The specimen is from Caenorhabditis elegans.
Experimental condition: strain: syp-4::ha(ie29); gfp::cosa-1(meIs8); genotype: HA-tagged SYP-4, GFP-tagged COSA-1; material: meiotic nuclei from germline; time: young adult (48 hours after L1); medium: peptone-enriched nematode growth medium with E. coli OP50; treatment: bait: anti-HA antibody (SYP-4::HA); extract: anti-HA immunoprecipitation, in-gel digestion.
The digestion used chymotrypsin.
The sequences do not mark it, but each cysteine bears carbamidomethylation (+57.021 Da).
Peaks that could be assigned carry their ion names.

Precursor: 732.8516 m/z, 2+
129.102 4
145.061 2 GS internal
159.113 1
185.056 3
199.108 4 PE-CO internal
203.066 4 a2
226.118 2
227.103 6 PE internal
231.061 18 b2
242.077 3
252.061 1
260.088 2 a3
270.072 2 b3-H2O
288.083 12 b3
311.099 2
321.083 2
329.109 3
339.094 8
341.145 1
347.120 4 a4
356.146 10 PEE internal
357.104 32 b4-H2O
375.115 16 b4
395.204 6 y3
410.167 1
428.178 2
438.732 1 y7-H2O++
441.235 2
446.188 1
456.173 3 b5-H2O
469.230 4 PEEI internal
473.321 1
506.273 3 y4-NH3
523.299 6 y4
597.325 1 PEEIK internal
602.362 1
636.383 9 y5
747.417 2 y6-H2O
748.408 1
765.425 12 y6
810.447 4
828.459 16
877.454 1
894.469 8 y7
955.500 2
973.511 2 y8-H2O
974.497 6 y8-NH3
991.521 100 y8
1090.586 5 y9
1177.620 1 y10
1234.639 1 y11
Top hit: DDGSVPEEIKGRY
Match confidence: 99%
Modifications: none; Chemical formula: C62H97N17O24; Calculated monoisotopic mass: 1463.6892 Da; Error: -0.4 ppm; Explained intensity: 82%; Bonds covered: 9 of 12; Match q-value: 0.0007; Protein: Probable sodium/potassium-transporting ATPase subunit beta-3 (nkb-3, Q9XUY5); Neutral mass: 1463.689 Da; Stretches of unproven order: G11-Y13